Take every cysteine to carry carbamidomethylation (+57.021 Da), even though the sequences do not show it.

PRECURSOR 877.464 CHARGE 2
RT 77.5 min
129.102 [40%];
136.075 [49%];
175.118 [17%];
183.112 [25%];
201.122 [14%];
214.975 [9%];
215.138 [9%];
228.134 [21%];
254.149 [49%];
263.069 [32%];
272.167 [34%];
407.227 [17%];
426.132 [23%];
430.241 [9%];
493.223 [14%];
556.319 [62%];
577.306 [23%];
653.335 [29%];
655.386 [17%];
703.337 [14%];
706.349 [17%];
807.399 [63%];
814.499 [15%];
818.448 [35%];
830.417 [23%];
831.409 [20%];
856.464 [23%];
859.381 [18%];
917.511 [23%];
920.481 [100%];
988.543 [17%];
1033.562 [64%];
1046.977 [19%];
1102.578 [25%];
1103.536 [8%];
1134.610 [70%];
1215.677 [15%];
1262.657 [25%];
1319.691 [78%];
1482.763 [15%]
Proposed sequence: ISAYGQTIITEFSAPR - 90%
PTMs: none
Formula: C79H124N20O25
Bond coverage: 12 of 15
Protein match: Uncharacterized protein (A0A7M7R498)
Position in protein: 188-203
Taxon: Nasonia vitripennis
Observed mass: 1752.913 Da
Order not shown by the fragments: I1-S2, A3-Y4, S13-A14
Peak identities:
129.102 [40%] ?;
136.075 [49%] immonium Y;
175.118 [17%] y1;
183.112 [25%] b2-H2O;
201.122 [14%] b2;
214.975 [9%] ?;
215.138 [9%] int(TI);
228.134 [21%] ?;
254.149 [49%] b3-H2O;
263.069 [32%] ?;
272.167 [34%] y2;
407.227 [17%] ?;
426.132 [23%] ?;
430.241 [9%] y4;
493.223 [14%] ?;
556.319 [62%] ?;
577.306 [23%] y5;
653.335 [29%] ?;
655.386 [17%] ?;
703.337 [14%] b7-H2O;
706.349 [17%] y6;
807.399 [63%] y7;
814.499 [15%] ?;
818.448 [35%] ?;
830.417 [23%] ?;
831.409 [20%] ?;
856.464 [23%] ?;
859.381 [18%] ?;
917.511 [23%] ?;
920.481 [100%] y8;
988.543 [17%] ?;
1033.562 [64%] y9;
1046.977 [19%] ?;
1102.578 [25%] ?;
1103.536 [8%] ?;
1134.610 [70%] y10;
1215.677 [15%] ?;
1262.657 [25%] y11;
1319.691 [78%] y12;
1482.763 [15%] ?
Likely interfering peptide: LNYM[Oxidation]LNAVYVPGINR (2+, m/z 876.96): 228.134 [b2], 556.319 [y5], 655.386 [y6], 818.448 [y7], 917.511 [y8], 1215.677 [y11]

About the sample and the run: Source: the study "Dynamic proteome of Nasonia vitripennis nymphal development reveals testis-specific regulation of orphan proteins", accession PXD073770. The analysed material came from Nasonia vitripennis. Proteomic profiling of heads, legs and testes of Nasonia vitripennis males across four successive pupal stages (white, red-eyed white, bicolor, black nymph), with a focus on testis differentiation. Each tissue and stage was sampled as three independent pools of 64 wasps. Proteolysis: trypsin. Acquisition was done on Q Exactive HF.